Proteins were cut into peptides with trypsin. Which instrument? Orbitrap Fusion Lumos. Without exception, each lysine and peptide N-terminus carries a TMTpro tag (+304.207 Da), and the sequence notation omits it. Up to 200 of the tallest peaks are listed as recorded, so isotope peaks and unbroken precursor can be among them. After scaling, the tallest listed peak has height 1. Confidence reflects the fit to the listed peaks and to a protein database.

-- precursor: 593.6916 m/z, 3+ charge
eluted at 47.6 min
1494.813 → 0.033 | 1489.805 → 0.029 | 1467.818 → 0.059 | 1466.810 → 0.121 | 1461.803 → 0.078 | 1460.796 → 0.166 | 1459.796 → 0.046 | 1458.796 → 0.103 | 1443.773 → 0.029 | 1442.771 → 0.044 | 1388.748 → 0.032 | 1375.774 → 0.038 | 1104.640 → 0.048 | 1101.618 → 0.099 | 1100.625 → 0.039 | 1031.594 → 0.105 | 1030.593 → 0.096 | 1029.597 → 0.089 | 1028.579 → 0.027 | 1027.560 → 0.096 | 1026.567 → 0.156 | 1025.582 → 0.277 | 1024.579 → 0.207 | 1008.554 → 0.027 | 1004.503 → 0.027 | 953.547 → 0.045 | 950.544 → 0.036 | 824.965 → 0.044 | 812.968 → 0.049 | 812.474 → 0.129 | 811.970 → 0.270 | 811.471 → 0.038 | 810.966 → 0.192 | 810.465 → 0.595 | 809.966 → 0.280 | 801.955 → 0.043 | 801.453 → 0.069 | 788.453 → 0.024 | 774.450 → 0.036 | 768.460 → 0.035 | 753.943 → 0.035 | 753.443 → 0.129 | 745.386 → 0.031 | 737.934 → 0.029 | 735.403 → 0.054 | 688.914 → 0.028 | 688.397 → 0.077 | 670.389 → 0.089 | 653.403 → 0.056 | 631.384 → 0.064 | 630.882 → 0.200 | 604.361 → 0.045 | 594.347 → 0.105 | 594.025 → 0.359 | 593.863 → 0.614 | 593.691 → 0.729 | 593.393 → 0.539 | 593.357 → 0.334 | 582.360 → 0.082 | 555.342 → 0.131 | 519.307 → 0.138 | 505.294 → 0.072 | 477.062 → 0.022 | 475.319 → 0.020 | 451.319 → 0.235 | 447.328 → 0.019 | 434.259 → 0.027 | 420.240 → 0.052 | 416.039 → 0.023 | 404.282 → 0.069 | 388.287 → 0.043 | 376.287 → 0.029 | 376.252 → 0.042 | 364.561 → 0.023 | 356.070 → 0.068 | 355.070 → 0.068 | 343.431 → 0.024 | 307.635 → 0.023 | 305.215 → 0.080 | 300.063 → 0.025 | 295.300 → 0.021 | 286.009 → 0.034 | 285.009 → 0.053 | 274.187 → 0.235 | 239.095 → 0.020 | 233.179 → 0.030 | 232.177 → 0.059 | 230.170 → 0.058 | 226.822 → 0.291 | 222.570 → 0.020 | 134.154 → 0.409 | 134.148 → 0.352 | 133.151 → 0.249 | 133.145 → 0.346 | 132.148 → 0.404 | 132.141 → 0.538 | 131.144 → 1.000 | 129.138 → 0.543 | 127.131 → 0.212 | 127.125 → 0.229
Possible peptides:
- VDGTKPVAEVR [0.99]
Formula: C66[13C]14H137N17[15N]4O23
Error: -1.0 ppm
Matched intensity: 49%
Backbone bonds with an ion: 5 of 10
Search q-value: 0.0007
Measured neutral mass: 1778.053 Da
Labelled peaks: 131.144 [tag reporter], 593.691 [parent³⁺], 129.138 [tag reporter], 132.141 [tag reporter], 134.154 [tag reporter], 132.148 [tag reporter], 594.025 [parent³⁺ isotope], 134.148 [tag reporter], 133.145 [tag reporter], 133.151 [tag reporter], 274.187 [y2], 127.125 [tag reporter], 127.131 [tag reporter], 630.882 [y9²⁺], 519.307 [b2], 555.342 [b5²⁺], 753.443 [b9²⁺], 670.389 [y6], 305.215 [whole tag], 688.397 [y10²⁺], 404.282 [b1], 631.384 [y9²⁺ isotope], 653.403 [b7²⁺], 1375.774 [y10], 753.943 [b9²⁺ isotope], 376.287 [a1]